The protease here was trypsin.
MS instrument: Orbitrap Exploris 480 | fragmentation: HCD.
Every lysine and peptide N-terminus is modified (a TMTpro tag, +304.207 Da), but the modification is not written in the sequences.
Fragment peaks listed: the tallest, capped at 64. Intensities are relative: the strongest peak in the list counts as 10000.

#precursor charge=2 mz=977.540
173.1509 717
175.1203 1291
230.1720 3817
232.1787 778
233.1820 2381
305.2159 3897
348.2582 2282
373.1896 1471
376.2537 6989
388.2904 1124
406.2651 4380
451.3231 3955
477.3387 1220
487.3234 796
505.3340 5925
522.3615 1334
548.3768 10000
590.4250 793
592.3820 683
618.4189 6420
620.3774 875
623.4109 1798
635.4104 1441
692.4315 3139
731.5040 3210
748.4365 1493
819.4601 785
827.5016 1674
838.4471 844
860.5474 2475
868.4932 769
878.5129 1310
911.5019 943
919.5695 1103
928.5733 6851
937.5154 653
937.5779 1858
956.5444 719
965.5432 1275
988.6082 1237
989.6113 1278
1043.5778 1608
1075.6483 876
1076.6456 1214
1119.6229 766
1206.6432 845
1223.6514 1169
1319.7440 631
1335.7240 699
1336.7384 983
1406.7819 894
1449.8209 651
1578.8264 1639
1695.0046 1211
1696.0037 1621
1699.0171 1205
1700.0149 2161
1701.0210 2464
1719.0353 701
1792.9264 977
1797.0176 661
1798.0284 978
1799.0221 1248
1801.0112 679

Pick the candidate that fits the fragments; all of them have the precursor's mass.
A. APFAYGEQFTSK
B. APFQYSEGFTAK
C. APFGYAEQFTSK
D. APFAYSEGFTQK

APFQYSEGFTAK (B). Number of matched b and y ions: 6 for A, 12 for B, 6 for C and 5 for D.

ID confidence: confident
Interpreted peaks: y1 (451.3231), y2 (522.3615), y3 (623.4109), y5 (827.5016), y6 (956.5444), y7 (1043.5778), y8 (1206.6432), y11 (1578.8264), b1 (376.2537), b3 (620.3774), b4 (748.4365), b5 (911.5019), y2-NH3 (505.3340), a1 (348.2582), a3 (592.3820), int PFQ (373.1896), intact tag (305.2159)